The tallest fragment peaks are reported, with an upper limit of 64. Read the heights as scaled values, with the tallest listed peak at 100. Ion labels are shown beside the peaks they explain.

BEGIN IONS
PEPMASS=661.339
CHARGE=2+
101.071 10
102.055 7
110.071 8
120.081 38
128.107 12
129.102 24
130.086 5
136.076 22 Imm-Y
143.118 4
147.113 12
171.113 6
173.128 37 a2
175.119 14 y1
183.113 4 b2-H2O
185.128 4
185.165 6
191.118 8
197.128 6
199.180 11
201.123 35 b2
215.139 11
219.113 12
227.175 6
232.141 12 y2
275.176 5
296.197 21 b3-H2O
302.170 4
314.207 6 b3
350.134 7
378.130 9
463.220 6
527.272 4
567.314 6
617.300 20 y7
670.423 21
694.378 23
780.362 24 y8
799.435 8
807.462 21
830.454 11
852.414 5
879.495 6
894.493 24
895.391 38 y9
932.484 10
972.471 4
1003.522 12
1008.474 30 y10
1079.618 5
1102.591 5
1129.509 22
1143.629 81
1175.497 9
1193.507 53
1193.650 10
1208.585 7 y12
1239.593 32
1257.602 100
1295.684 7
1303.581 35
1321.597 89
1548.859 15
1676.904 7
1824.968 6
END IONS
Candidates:
#1 ISLLDYGGVGDGR, 95%
Modified residues: none
Intensity explained: 24%

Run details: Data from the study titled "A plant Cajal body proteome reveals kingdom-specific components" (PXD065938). Source species: Nicotiana benthamiana. Sample details: material: leaf nuclear fractions and isolated Cajal bodies; extract: fluorescence-activated sorted nuclei and particles, crosslink reversed; method: label-free, Orbitrap Exploris 480, top20 HCD; pooled peak list. Protease: trypsin. Peaks come from MaxQuant's processed lists, in which most multiply charged fragments are given as 1+.